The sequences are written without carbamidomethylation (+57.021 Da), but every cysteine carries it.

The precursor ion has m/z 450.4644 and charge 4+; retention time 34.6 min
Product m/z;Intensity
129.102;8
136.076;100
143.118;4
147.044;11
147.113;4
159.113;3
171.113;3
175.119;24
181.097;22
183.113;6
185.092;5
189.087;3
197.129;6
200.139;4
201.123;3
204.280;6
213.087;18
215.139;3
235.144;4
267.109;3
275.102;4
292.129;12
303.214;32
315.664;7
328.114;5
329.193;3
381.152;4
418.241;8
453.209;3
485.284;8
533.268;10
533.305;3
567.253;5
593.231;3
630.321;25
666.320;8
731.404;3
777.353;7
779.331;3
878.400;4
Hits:
  YQVSVHENPDPDDKR	90%
Calculated monoisotopic mass: 1797.8282 Da
Intensity explained: 66%
Cleavages seen: 6 of 14
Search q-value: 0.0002
Measured neutral mass: 1797.828 Da
Order not fixed by the main ion series: Y1-Q2, V3-D10
What each peak is: 136.076 immonium Y, 175.119 y1, 185.092 int. PD-28, 213.087 int. PD, 267.109 int. HE, 275.102 b2-17, 292.129 b2, 303.214 y2, 315.664 y5(2+), 328.114 int. DPD, 381.152 int. HEN, 418.241 y3, 453.209 int. SVHE, 533.268 y4, 630.321 y5

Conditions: Protease for the digest: trypsin. Analysis was carried out on Q Exactive.